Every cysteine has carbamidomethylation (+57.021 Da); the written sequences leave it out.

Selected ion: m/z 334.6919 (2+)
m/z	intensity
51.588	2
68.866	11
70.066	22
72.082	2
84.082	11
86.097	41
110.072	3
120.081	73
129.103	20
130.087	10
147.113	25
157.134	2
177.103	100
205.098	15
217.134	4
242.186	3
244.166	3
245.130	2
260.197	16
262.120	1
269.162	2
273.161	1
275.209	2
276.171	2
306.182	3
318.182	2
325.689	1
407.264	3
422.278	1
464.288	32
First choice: no reliable match

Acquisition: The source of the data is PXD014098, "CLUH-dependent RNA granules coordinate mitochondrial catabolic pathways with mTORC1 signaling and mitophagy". The sample analysed here came from Mus musculus. Experimental condition: material: primary hepatocytes; genotype: liver-specific Cluh knockout. Digest: trypsin. MS2 spectra: HCD, acquired on Q Exactive.